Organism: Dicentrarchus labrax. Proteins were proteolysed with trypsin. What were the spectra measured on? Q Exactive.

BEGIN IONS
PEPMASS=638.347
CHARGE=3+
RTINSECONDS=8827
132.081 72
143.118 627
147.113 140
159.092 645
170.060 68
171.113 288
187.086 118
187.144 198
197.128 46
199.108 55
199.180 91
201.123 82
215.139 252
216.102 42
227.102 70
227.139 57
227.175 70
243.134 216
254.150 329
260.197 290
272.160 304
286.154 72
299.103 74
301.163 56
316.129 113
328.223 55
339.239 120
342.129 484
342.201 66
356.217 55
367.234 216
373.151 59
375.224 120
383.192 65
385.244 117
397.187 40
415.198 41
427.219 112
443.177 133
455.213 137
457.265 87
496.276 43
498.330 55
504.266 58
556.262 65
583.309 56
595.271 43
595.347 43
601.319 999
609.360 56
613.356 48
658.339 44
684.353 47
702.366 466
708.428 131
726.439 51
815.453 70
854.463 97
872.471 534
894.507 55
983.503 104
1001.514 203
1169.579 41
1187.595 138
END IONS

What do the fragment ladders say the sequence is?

Converting the precursor at m/z 638.347 (3+) to neutral mass gives 1912.019 Da.

For the y series, read from the C-terminus and start from water plus a proton (19.018):
y1 147.113: +128.095 = K
y2 260.197: +113.084 = L/I
y3 375.224: +115.027 = D
y4 504.266: +129.042 = E
y5 601.319: +97.053 = P
y6 702.366: +101.047 = T
y7 815.453: +113.087 = L/I
y8 872.471: +57.018 = G
y9 1001.514: +129.043 = E
y10 1187.595: +186.081 = W
MH+ minus the last y ion: 725.43 = an unassigned stretch

We read the b series from the N-terminus, starting from a proton (1.007):
b2 171.113: +170.106 = possibly A + V, or G + L/I (order not shown)
b3 272.160: +101.047 = T
b4 385.244: +113.084 = L/I
b5 498.330: +113.086 = L/I
b7 726.439: +228.109 = possibly D + L/I, or E + V, or M + P (order not shown)

Result: {170.106}TLL{228.109}WEGLTPEDLK, incomplete where a mass is shown. L is written for L/I.

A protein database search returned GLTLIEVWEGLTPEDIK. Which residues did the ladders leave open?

GL accounts for the 170.106 gap (calc. 170.106).
EV accounts for the 228.109 gap (calc. 228.111).
Calculated mass 1912.019 Da; observed 1912.019 Da.

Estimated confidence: 0.99
Ions assigned: y1 +K at 147.113, y2 +I at 260.197, y3 +D at 375.224, y4 +E at 504.266, y5 +P at 601.319, y5++ at 301.163, y6 +T at 702.366, y7 +L at 815.453, y8 +G at 872.471, y9 +E at 1001.514, y10 +W at 1187.595, b2 +GL at 171.113, b3 +T at 272.160, b4 +L at 385.244, b5 +I at 498.330, b7 +EV at 726.439, y5-H2O at 583.309, y6-H2O at 684.353, y8-H2O at 854.463, y9-H2O at 983.503, y10-H2O at 1169.579, b3-H2O at 254.150, b4-H2O at 367.234, b6-H2O at 609.360, b7-H2O at 708.428, b8-H2O at 894.507, a2 at 143.118, int(LT-CO) at 187.144, int(LT-H2O) at 197.128, int(TP) at 199.108, int(LI-CO) at 199.180, int(LT) at 215.139, int(PE) at 227.102, int(LI) at 227.175, int(IE) at 243.134, int(VW) at 286.154, int(WE) at 316.129, int(LTL) at 328.223, int(PED) at 342.129, int(IEV) at 342.201, int(LIE) at 356.217, int(WEG) at 373.151, int(EVW-H2O) at 397.187, int(EVW) at 415.198, int(TPED) at 443.177, int(PEDI) at 455.213, int(TLIE) at 457.265, imm W at 159.092